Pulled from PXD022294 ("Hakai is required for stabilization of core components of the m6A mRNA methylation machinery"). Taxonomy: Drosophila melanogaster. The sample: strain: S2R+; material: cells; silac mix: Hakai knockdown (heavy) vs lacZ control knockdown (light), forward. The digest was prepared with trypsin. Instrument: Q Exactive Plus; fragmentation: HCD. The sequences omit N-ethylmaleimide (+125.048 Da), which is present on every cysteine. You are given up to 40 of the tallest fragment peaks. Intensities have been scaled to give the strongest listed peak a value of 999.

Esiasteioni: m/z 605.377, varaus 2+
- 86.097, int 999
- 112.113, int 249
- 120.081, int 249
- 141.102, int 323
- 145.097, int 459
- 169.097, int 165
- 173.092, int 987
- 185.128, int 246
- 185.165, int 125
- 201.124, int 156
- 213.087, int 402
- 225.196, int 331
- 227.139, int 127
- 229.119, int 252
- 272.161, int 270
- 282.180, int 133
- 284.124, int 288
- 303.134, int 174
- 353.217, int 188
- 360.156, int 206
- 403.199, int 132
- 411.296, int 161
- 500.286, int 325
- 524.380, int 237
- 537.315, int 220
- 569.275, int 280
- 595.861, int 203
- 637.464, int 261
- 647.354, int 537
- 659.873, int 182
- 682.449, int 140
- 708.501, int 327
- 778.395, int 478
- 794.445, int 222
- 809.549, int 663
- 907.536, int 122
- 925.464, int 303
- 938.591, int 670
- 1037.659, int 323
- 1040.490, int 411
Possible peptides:
1. TAVETAILLLR[+10.0083] - 99%
Modifications: a heavy SILAC label on R11 | Theoretical neutral mass: 1208.7368 Da | Matched intensity: 48% | Protein: T-complex protein 1 subunit gamma (CCT3, P48605) | Organism: Drosophila melanogaster | Order not fixed by the main ion series: T1-A2
Assignments: 185.128 -> y1; 411.296 -> y3; 524.380 -> y4; 637.464 -> y5; 708.501 -> y6; 809.549 -> y7; 938.591 -> y8; 1037.659 -> y9; 173.092 -> b2; 272.161 -> b3; 145.097 -> a2; 201.124 -> internal-VE-CO; 229.119 -> internal-VE; 86.097 -> imm. L/I